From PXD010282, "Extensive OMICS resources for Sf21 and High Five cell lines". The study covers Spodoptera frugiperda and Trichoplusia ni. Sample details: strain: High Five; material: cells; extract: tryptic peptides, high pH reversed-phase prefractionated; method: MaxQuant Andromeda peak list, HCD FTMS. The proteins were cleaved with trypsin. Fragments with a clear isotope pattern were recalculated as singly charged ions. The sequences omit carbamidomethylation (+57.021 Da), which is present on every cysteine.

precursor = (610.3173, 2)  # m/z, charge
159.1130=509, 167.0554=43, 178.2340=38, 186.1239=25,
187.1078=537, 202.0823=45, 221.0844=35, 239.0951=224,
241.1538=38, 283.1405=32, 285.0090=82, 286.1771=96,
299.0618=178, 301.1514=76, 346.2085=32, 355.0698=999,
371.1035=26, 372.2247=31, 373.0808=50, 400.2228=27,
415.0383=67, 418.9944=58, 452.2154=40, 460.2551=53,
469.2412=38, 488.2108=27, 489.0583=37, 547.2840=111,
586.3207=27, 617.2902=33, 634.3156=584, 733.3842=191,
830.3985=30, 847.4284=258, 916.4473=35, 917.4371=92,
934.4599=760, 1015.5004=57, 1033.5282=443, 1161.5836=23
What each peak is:
346.2085 y3 +QAK
460.2551 y4 +N
547.2840 y5 +S
634.3156 y6 +S
733.3842 y7 +V
847.4284 y8 +N
934.4599 y9 +S
1033.5282 y10 +V
187.1078 b2 +SV
286.1771 b3 +V
586.3207 b6 +SNV
617.2902 y6-17
830.3985 y8-17
916.4473 y9-18
917.4371 y9-17
469.2412 b5-18
159.1130 a2
202.0823 SN internal
283.1405 VSN-18 internal
301.1514 VSN internal
400.2228 VVSN internal
Ranking:
- SVVSNVSSNQAK | secure, 99%
Modified residues: none; Chemical formula: C49H86N16O20; Monoisotopic mass: 1218.6204 Da; Error: -0.3 ppm; Bond coverage: 8 of 11; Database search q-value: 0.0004; Protein: ATP-binding cassette sub-family F member 1 (LOC113492531, A0A7E5VC04); Position in protein: 175-186; Taxon: Trichoplusia ni; Order not fixed by the main ion series: S1-V2, Q10-K12